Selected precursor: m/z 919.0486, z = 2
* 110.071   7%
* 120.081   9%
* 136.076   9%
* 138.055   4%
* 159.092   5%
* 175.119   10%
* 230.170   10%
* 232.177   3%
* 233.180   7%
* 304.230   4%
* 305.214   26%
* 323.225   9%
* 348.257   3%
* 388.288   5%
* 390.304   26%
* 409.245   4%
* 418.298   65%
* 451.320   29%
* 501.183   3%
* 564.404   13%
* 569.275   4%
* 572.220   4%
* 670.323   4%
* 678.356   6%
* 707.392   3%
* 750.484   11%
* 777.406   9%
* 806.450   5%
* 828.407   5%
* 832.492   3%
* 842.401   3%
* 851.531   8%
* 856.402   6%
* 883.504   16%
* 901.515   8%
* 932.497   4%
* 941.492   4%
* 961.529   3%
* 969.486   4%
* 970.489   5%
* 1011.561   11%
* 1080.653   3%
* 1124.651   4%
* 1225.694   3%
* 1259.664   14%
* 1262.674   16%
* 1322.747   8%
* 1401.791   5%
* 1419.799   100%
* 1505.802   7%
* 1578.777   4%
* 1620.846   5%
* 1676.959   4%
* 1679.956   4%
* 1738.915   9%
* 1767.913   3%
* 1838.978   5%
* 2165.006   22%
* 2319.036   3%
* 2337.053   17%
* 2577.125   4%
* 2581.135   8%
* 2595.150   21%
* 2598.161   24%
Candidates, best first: {"(+304.21)-LPPTLC(+57.02)TWLK(+304.21)": "99%"}
Elemental formula: C74[13C]14H143N15[15N]4O20S; Share of listed intensity explained: 49%; Cleavages seen: 9 of 9; Precursor neutral mass: 1836.083 Da; Residues the ladder does not order: none
Ions assigned: 451.320 is y1; 564.404 is y2; 750.484 is y3; 851.531 is y4; 1011.561 is y5; 1124.651 is y6; 1225.694 is y7; 1322.747 is y8; 1419.799 is y9; 418.298 is b1; 1401.791 is y9-H2O; 390.304 is a1; 409.245 is internal PPTL; 569.275 is internal PPTLC(+57.02); 670.323 is internal PPTLC(+57.02)T; 159.092 is immonium W; 305.214 is tag ion

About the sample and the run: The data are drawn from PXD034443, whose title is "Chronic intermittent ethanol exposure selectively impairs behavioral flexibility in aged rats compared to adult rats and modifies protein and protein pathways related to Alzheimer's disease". In terms of species, the sample is from Rattus norvegicus. Recorded for this sample: material: hippocampus; time: aged (70 weeks old at start); tmt mix: ethanol gavage and water gavage rats; fraction: 24. The sample was digested using trypsin. The mass spectrometer was Q Exactive HF.